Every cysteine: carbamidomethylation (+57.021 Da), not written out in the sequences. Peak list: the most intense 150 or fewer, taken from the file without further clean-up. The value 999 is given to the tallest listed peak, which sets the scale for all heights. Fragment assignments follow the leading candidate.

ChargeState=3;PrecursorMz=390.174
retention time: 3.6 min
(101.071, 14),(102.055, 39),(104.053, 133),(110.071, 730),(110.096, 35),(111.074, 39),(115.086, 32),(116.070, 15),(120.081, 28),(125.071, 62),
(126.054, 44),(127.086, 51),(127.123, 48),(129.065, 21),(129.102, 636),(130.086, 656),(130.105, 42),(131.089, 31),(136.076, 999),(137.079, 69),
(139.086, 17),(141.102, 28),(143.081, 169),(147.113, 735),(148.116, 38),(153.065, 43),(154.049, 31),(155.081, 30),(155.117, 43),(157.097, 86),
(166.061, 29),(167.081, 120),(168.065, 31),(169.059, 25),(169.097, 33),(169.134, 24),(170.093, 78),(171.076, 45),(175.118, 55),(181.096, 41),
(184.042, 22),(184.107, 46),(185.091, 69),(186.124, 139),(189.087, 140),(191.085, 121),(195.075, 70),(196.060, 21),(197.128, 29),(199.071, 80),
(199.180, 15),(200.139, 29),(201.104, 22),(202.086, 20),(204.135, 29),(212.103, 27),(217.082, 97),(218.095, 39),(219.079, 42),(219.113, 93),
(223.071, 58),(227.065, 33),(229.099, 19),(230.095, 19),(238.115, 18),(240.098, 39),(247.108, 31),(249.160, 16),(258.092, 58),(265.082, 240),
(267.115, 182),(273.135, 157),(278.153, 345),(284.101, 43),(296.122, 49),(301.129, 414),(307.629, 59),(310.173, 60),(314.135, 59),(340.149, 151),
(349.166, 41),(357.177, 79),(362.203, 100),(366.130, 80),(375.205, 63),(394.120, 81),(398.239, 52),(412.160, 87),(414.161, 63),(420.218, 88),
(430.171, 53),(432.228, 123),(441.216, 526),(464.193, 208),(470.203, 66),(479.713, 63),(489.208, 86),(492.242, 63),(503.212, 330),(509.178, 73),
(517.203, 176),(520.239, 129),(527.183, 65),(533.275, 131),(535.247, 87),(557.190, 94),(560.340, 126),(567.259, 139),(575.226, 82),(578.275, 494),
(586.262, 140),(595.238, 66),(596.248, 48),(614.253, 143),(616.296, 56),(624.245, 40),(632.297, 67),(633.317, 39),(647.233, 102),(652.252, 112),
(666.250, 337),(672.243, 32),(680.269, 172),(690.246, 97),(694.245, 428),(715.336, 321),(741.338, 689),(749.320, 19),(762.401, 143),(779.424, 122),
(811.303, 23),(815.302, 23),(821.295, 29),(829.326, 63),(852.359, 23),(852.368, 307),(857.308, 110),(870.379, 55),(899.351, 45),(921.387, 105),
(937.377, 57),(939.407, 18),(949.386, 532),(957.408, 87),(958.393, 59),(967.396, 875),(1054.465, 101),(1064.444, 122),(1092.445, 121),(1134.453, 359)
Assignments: 147.113 is y1, 278.153 is y2, 441.216 is y3, 578.275 is y4, 741.338 is y5, 870.379 is y6, 957.408 is y7, 1054.465 is y8, 212.103 is b2, 129.102 is y1-H2O, 130.086 is y1-NH3, 852.368 is y6-H2O, 939.407 is y7-H2O, 470.203 is y7-H2O^2, 195.075 is b2-NH3, 184.107 is a2, 296.122 is int. PSE-H2O, 314.135 is int. PSE, 412.160 is int. EYH-H2O, 430.171 is int. EYH, 464.193 is int. YHY, 517.203 is int. SEYH, 614.253 is int. PSEYH, 102.055 is imm. E, 104.053 is imm. M, 110.071 is imm. H, 136.076 is imm. Y, 111.074 is imm. H iso1, 130.105 is y1-H2O iso1, 131.089 is y1-NH3 iso1, 137.079 is imm. Y iso1, 148.116 is y1 iso1
Putative peptide: NPSEYHYMK, probability 99%
Modified residues: none
Formula: C52H73N13O16S
Precursor neutral mass: 1167.500 Da
Order not fixed by the main ion series: none

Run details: Proteolytic enzyme: trypsin. Analysis was carried out on Orbitrap Fusion Lumos.